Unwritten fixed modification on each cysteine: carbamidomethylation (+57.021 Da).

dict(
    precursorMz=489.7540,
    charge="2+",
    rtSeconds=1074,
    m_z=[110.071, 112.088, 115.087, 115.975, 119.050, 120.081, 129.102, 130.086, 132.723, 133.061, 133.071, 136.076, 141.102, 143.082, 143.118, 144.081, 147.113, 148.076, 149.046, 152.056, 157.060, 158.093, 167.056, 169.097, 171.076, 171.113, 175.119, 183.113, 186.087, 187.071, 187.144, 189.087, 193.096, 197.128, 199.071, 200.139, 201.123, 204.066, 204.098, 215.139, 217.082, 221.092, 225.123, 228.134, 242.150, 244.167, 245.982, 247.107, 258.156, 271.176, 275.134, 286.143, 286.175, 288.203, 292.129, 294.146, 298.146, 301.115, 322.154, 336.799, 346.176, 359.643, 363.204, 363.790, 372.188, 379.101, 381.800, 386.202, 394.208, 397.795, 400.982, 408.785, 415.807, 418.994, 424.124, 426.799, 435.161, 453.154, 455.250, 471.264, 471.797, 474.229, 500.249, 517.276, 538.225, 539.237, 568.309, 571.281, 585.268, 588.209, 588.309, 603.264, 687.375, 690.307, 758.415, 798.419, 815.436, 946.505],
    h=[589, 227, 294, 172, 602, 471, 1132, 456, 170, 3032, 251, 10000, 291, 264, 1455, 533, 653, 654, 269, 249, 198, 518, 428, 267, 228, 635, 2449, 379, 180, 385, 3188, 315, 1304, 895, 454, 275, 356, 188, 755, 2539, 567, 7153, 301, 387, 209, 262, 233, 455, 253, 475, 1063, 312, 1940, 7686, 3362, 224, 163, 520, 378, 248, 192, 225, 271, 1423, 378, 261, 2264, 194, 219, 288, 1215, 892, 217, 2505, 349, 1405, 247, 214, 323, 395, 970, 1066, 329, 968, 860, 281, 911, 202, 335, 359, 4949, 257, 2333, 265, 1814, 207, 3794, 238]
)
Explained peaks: 112.088 imm. R-NH3; 136.076 imm. Y; 143.118 AV-CO internal; 158.093 y1-NH3; 171.113 AV internal; 175.119 y1; 186.087 AN internal; 193.096 a2; 221.092 b2; 228.134 GAV internal; 242.150 AVA internal; 271.176 y2-NH3; 286.143 y5-NH3++; 288.203 y2; 292.129 b3; 301.115 AND internal; 386.202 y3-NH3; 500.249 y4-NH3; 517.276 y4; 571.281 y5-NH3; 588.309 y5; 687.375 y6; 758.415 y7; 815.436 y8
Suggested sequence: YGAVANDIR (prob. 99%)
Elemental formula: C42H67N13O14
Calculated mass: 977.4930 Da
Explained intensity: 53%
Cleavages seen: 7 of 8
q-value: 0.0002
Measured neutral mass: 977.493 Da
Residues whose order the peaks leave open: N6-D7

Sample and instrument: Enzyme: trypsin. Run on Q Exactive, fragmented with HCD.